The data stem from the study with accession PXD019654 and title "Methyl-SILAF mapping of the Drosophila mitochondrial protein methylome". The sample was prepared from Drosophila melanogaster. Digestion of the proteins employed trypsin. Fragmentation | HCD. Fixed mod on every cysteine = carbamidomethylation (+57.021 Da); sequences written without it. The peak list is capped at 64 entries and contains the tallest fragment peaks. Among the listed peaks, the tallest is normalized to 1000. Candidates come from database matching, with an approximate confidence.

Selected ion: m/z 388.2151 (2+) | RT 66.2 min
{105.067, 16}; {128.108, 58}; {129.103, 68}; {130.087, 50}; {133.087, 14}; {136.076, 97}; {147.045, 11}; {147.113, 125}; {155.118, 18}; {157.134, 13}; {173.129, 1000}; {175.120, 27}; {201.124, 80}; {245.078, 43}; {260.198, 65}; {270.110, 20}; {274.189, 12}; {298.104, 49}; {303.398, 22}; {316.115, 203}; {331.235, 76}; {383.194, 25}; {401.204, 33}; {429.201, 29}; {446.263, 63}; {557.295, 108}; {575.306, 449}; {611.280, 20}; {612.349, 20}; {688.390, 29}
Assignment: SIEDAIK, probability 95%
Mods: none | Molecular formula: C33H58N8O13 | Matched intensity: 86% | Backbone bonds with an ion: 6 of 6
Fragment matches:
  147.113 y1
  260.198 y2
  331.235 y3
  446.263 y4
  575.306 y5
  688.390 y6
  201.124 b2
  129.103 y1-H2O
  130.087 y1-NH3
  557.295 y5-H2O
  173.129 a2
  245.078 int(ED)
  298.104 int(EDA-H2O)
  316.115 int(EDA)
  429.201 int(IEDA)